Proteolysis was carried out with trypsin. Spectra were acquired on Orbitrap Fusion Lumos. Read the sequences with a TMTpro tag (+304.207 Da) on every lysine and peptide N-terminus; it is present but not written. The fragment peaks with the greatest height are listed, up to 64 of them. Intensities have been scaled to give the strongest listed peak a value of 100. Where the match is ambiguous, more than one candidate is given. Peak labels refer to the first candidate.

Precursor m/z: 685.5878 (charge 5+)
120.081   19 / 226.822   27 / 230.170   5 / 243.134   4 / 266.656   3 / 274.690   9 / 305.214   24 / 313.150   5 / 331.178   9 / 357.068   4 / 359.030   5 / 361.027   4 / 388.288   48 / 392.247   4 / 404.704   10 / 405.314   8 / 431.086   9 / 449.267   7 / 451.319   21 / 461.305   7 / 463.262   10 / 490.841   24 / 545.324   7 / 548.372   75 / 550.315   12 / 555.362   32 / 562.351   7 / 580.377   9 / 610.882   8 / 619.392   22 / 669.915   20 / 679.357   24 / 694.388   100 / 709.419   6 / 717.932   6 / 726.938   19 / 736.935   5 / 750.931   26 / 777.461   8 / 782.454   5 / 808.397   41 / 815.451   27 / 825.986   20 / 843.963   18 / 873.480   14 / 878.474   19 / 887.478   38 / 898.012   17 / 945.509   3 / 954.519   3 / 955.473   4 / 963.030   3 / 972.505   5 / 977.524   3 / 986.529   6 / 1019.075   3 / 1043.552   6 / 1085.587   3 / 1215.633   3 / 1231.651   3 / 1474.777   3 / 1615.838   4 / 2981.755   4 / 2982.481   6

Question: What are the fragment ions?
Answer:
| m/z | ion |
|---|---|
| 694.388 | b7 2+ |
| 548.372 | y2 |
| 808.397 | b5 |
| 887.478 | b11 2+ |
| 555.362 | y4 2+ |
| 815.451 | b9 2+ |
| 750.931 | b8 2+ |
| 305.214 | cleaved tag |
| 679.357 | b4 |
| 490.841 | y3 2+ |
| 619.392 | y5 2+ |
| 451.319 | y1 |
| 825.986 | y9 2+ |
| 669.915 | y6 2+ |
| 878.474 | b11-H2O 2+ |
| 120.081 | imm. F |
| 726.938 | y7 2+ |
| 843.963 | b10 2+ |
| 898.012 | y11 2+ |
| 550.315 | b3 |
| 274.690 | y2 2+ |
| 580.377 | internal FK |
| 610.882 | y5-NH3 2+ |
| 777.461 | y8 2+ |
| 562.351 | internal EK |
| 449.267 | b2 |
| 709.419 | internal EFK |
| 1043.552 | b14 2+ |
| 717.932 | y7-H2O 2+ |
| 986.529 | b13 2+ |
| 313.150 | internal PTN |
| 955.473 | b6 |
| 243.134 | internal LE |
| 392.247 | b1 |
| 1019.075 | y13 2+ |
| 977.524 | b13-H2O 2+ |

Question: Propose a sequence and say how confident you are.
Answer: SGTEEFKLEGSPTNTQEKPK (prob. 0.99)

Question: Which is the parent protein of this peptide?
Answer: FecR protein domain-containing protein (Bd2405, Q6MKI5), residues 137 to 156.

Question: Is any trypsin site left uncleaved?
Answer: n = 1; after K7.

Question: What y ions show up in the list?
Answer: y1, y2, y3, y4, y5, y6, y7, y8, y9, y11 and y13.